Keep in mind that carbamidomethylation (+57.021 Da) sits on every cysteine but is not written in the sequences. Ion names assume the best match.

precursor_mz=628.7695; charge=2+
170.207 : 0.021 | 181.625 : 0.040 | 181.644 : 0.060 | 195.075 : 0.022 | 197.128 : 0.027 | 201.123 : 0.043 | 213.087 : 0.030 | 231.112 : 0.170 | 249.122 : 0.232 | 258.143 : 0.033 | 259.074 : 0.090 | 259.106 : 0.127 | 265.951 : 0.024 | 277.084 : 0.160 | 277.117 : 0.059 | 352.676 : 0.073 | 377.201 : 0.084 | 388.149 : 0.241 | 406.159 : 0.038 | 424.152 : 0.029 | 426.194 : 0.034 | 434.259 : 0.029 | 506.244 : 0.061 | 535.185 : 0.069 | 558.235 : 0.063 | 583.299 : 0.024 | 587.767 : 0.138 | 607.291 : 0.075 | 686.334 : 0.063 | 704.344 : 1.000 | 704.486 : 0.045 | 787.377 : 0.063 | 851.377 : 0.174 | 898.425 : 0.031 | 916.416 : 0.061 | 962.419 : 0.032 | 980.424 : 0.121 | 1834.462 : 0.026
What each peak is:
704.34 → y6
388.15 → b3-H2O
249.12 → a2
851.38 → y7
277.08 → int. EM(+15.99)
259.11 → b2-H2O
980.42 → y8
259.07 → int. EM(+15.99)-H2O
377.20 → y3
607.29 → y5
352.68 → y6^2
535.19 → b4-H2O
787.38 → y7-CH4SO
558.24 → int. PTETE
686.33 → y6-H2O
506.24 → y4
277.12 → b2
406.16 → b3
426.19 → y7^2
258.14 → y2-H2O
962.42 → y8-H2O
424.15 → int. FEM(+15.99)
Peptide: EFEM(+15.99)PTETEK
Assignment confidence: 99%
Other contenders: none
Mods: oxidation on M4
Elemental formula: C53H81N11O22S
Error: -2.7 ppm
Matched intensity: 79%
Cleavages seen: 6 of 9
Protein's organism: Saccharomyces cerevisiae
Observed mass: 1255.524 Da
Cleavage: one end was not made by the enzyme
Order not fixed by the main ion series: E1-F2, T8-K10

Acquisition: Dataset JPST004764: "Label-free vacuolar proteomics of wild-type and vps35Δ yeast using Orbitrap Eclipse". Sample: Saccharomyces cerevisiae. Conditions of this sample: strain: BY4741; material: isolated vacuoles; genotype: wild type; time: stationary phase. Cleaved with trypsin. Measured on Orbitrap Eclipse (HCD).